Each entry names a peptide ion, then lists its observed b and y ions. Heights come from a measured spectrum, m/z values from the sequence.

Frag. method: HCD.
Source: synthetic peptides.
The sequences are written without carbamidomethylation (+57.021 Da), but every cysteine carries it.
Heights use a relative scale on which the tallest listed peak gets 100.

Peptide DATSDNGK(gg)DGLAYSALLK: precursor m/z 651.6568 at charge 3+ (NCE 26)
1259.550 (rel. 4) b12;
1188.513 (rel. 4) b11;
1075.429 (rel. 8) b10;
1050.583 (rel. 28) y10;
935.556 (rel. 20) y9;
919.468 (rel. 14) y17++;
903.380 (rel. 7) b8;
883.950 (rel. 71) y16++;
878.535 (rel. 10) y8;
833.426 (rel. 58) y15++;
789.910 (rel. 14) y14++;
765.451 (rel. 100) y7;
732.396 (rel. 12) y13++;
694.413 (rel. 73) y6;
675.375 (rel. 11) y12++;
646.864 (rel. 5) y11++;
594.760 (rel. 4) b11++;
531.350 (rel. 21) y5;
444.318 (rel. 7) y4;
383.229 (rel. 5) y7++;
373.281 (rel. 4) y3;
347.710 (rel. 6) y6++;
288.119 (rel. 20) b3;
260.197 (rel. 8) y2;
187.071 (rel. 32) b2;
147.113 (rel. 7) y1

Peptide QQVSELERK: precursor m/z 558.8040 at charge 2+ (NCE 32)
988.542 (rel. 6) y8;
970.495 (rel. 4) b8;
860.484 (rel. 73) y7;
761.415 (rel. 100) y6;
674.383 (rel. 24) y5;
545.341 (rel. 29) y4;
485.751 (rel. 51) b8++;
432.257 (rel. 14) y3;
430.745 (rel. 15) y7++;
381.211 (rel. 17) y6++;
356.193 (rel. 8) b3;
303.214 (rel. 24) y2;
257.124 (rel. 20) b2;
147.113 (rel. 15) y1

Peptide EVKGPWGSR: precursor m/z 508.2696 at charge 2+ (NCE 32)
886.489 (rel. 3) y8;
787.421 (rel. 24) y7;
659.326 (rel. 100) y6;
602.305 (rel. 35) y5;
505.252 (rel. 7) y4;
443.748 (rel. 7) y8++;
414.235 (rel. 3) b4;
394.214 (rel. 50) y7++;
330.167 (rel. 3) y6++;
319.172 (rel. 14) y3;
301.656 (rel. 8) y5++;
262.151 (rel. 2) y2;
229.118 (rel. 3) b2;
175.119 (rel. 10) y1

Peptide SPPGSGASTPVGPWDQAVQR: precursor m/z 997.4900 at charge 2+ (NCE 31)
1809.888 (rel. 35) y18;
1712.835 (rel. 9) y17;
1655.814 (rel. 5) y16;
1568.782 (rel. 11) y15;
1511.760 (rel. 7) y14;
1440.723 (rel. 22) y13;
1353.691 (rel. 15) y12;
1252.643 (rel. 100) y11;
1155.591 (rel. 5) y10;
1056.522 (rel. 42) y9;
999.501 (rel. 19) y8;
995.479 (rel. 1) b12;
953.974 (rel. 55) y19++;
938.458 (rel. 7) b11;
905.448 (rel. 18) y18++;
902.448 (rel. 3) y7;
742.337 (rel. 17) b9;
716.369 (rel. 7) y6;
677.349 (rel. 2) y12++;
641.289 (rel. 7) b8;
626.825 (rel. 4) y11++;
601.342 (rel. 49) y5;
554.257 (rel. 23) b7;
483.220 (rel. 6) b6;
473.283 (rel. 9) y4;
426.198 (rel. 7) b5;
402.246 (rel. 6) y3;
339.166 (rel. 12) b4;
303.178 (rel. 10) y2;
282.145 (rel. 8) b3;
185.092 (rel. 45) b2;
175.119 (rel. 12) y1

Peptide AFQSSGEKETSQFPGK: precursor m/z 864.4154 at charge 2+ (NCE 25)
1427.644 (rel. 31) b13;
1381.659 (rel. 9) y13;
1294.627 (rel. 6) y12;
1280.575 (rel. 10) b12;
1207.595 (rel. 11) y11;
1065.485 (rel. 4) b10;
1021.531 (rel. 5) y9;
964.437 (rel. 10) b9;
893.436 (rel. 10) y8;
828.897 (rel. 5) y15++;
764.394 (rel. 8) y7;
755.363 (rel. 23) y14++;
707.299 (rel. 5) b7;
691.333 (rel. 5) y13++;
663.346 (rel. 5) y6;
576.314 (rel. 3) y5;
448.255 (rel. 21) y4;
434.203 (rel. 3) b4;
347.171 (rel. 9) b3;
301.187 (rel. 100) y3;
219.113 (rel. 3) b2

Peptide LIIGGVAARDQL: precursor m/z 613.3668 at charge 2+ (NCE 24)
1112.642 (rel. 1) y11;
999.558 (rel. 55) y10;
966.573 (rel. 2) b10;
886.474 (rel. 57) y9;
851.546 (rel. 2) b9;
829.453 (rel. 18) y8;
772.431 (rel. 7) y7;
695.445 (rel. 2) b8;
673.363 (rel. 36) y6;
624.408 (rel. 4) b7;
602.326 (rel. 17) y5;
556.825 (rel. 4) y11++;
553.371 (rel. 8) b6;
547.819 (rel. 8) b11++;
531.289 (rel. 7) y4;
500.283 (rel. 62) y10++;
454.302 (rel. 4) b5;
443.741 (rel. 1) y9++;
415.230 (rel. 1) y8++;
397.281 (rel. 7) b4;
375.187 (rel. 2) y3;
340.259 (rel. 16) b3;
260.160 (rel. 2) y2;
227.175 (rel. 100) b2

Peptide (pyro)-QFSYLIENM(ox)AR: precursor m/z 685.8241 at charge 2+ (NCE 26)
1125.492 (rel. 2) b9;
1025.508 (rel. 2) y8;
862.445 (rel. 44) y7;
749.361 (rel. 99) y6;
735.371 (rel. 5) b6;
636.277 (rel. 100) y5;
622.287 (rel. 42) b5;
556.774 (rel. 1) y9++;
513.258 (rel. 3) y8++;
509.203 (rel. 64) b4;
507.234 (rel. 27) y4;
431.726 (rel. 4) y7++;
393.191 (rel. 4) y3;
375.184 (rel. 2) y6++;
346.140 (rel. 9) b3;
246.156 (rel. 5) y2;
175.119 (rel. 5) y1

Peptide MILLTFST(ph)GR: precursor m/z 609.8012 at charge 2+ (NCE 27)
974.471 (rel. 100) y8;
861.387 (rel. 69) y7;
748.303 (rel. 93) y6;
647.255 (rel. 34) y5;
500.186 (rel. 7) y4;
487.739 (rel. 6) y8++;
471.300 (rel. 9) b4;
358.216 (rel. 67) b3;
245.132 (rel. 93) b2;
232.140 (rel. 13) y2;
175.119 (rel. 5) y1

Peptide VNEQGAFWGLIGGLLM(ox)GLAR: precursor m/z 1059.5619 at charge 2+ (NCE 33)
1647.904 (rel. 6) y16;
1519.845 (rel. 18) y14;
1372.777 (rel. 37) y13;
1186.698 (rel. 81) y12;
1129.676 (rel. 15) y11;
1016.592 (rel. 41) y10;
989.448 (rel. 8) b9;
932.426 (rel. 3) b8;
903.508 (rel. 100) y9;
846.487 (rel. 19) y8;
789.465 (rel. 3) y7;
746.347 (rel. 10) b7;
676.381 (rel. 12) y6;
599.278 (rel. 7) b6;
563.297 (rel. 14) y5;
528.241 (rel. 7) b5;
471.220 (rel. 11) b4;
416.262 (rel. 23) y4;
359.240 (rel. 2) y3;
343.161 (rel. 24) b3;
246.156 (rel. 18) y2;
214.119 (rel. 29) b2;
175.119 (rel. 18) y1

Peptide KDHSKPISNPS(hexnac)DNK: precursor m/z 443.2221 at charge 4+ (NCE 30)
1007.527 (rel. 12) b9;
596.315 (rel. 50) b5;
504.267 (rel. 30) b9++;
468.220 (rel. 17) b4;
447.246 (rel. 29) b8++;
403.730 (rel. 15) b7++;
381.188 (rel. 29) b3;
261.156 (rel. 100) y2;
244.129 (rel. 33) b2;
147.113 (rel. 19) y1

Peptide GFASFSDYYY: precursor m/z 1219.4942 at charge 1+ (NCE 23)
1038.420 (rel. 93) b9;
1015.404 (rel. 8) y8;
944.367 (rel. 12) y7;
875.357 (rel. 100) b8;
857.335 (rel. 70) y6;
712.294 (rel. 33) b7;
710.267 (rel. 15) y5;
623.235 (rel. 6) y4;
597.267 (rel. 10) b6;
510.235 (rel. 8) b5;
508.208 (rel. 15) y3;
363.166 (rel. 6) b4;
345.145 (rel. 8) y2;
276.134 (rel. 3) b3